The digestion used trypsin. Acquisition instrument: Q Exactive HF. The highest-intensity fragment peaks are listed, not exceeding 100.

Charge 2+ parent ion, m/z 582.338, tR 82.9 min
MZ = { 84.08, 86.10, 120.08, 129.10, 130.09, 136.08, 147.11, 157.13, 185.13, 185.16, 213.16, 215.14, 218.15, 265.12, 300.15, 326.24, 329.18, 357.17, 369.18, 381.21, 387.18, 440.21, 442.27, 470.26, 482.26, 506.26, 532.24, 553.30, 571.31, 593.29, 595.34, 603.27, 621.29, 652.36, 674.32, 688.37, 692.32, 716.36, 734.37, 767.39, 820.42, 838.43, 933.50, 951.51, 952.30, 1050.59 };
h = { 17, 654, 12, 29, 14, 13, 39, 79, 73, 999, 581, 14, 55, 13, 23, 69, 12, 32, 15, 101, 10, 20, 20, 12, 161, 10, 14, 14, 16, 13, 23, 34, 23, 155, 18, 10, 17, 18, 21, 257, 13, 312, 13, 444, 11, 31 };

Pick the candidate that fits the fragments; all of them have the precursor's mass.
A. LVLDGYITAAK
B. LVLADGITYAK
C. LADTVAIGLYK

The answer is LVLADGITYAK, option B. Looking at matched b and y ions, we get 7 for A, 12 for B and 5 for C.

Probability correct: 0.99
Fragment ions: 84.08 (immonium K-NH3), 86.10 (immonium L/I), 129.10 (y1-H2O), 130.09 (y1-NH3), 136.08 (immonium Y), 147.11 (y1), 157.13 (internal LA-CO), 185.13 (internal LA), 185.16 (a2), 213.16 (b2), 215.14 (internal IT), 218.15 (y2), 265.12 (internal TY), 300.15 (internal LAD), 326.24 (b3), 357.17 (internal LADG), 381.21 (y3), 387.18 (internal DGIT), 482.26 (y4), 595.34 (y5), 652.36 (y6), 767.39 (y7), 820.42 (y8-H2O), 838.43 (y8), 933.50 (y9-H2O), 951.51 (y9), 1050.59 (y10)